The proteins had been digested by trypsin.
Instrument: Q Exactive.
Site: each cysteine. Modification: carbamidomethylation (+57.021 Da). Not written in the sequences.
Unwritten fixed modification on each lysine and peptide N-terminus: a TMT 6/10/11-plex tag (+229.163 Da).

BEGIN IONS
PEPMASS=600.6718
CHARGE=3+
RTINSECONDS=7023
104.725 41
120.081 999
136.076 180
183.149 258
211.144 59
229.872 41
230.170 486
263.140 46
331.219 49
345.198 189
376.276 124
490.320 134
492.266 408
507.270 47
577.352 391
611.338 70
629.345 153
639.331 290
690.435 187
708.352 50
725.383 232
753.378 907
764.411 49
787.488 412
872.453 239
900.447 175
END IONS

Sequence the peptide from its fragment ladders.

Precursor m/z 600.6718, charge 3+, neutral mass 1798.994 Da.

y series, reading in from the C-terminus, initial value water plus a proton (19.018):
y1 376.276: +357.258 = K(+229.16)
y2 490.320: +114.044 = N
y3 577.352: +87.032 = S
y4 690.435: +113.083 = L/I
y5 787.488: +97.053 = P
From the end of the y ladder to the whole peptide (MH+): 1012.51 = an unassigned stretch

From a start of one proton (1.007), the b ions read from the N-terminal end:
b1 345.198: +344.191 = D with the terminal +229.16
b2 492.266: +147.068 = F
b3 639.331: +147.065 = F
b4 753.378: +114.047 = N
b5 900.447: +147.069 = F

From b 900.447, y 787.488 and the neutral mass: 113.07 = L/I

The sequence assigned to this spectrum is DFFNFLPLSNK, and its computed mass is 1799.002 Da. The steps do not tell L from I, so the letters chosen there are not shown by the ladders.

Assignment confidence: 0.99
Fragment ions: imm. F (120.081), internal LP-CO (183.149), internal LP (211.144), intact tag (230.170), b1 (345.198), y1 (376.276), y2 (490.320), b2 (492.266), y3 (577.352), a3 (611.338), b3 (639.331), y4 (690.435), a4 (725.383), b4 (753.378), y5 (787.488), a5 (872.453), b5 (900.447)